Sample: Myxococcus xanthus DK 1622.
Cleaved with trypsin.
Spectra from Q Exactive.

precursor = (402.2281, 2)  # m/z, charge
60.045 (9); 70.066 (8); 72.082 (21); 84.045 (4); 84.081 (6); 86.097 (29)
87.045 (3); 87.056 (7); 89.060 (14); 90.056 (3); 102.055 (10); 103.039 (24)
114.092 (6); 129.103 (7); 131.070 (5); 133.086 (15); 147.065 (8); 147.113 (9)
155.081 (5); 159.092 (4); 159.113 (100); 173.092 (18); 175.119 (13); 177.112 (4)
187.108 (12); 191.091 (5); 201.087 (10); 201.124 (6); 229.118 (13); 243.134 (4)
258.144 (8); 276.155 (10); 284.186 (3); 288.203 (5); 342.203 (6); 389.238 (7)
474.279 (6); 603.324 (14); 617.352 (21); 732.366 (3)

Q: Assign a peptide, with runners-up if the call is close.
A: {"SVDLLEK": "almost certain"}

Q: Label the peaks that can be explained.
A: 60.045 [a1], 72.082 [V immonium], 84.045 [E-H2O immonium], 84.081 [K-NH3 immonium], 86.097 [L/I immonium], 102.055 [E immonium], 129.103 [y1-H2O], 147.113 [y1], 159.113 [a2], 187.108 [b2], 201.124 [int. DL-CO], 229.118 [int. DL], 243.134 [int. LE], 258.144 [y2-H2O], 276.155 [y2], 342.203 [int. DLL], 389.238 [y3], 617.352 [y5]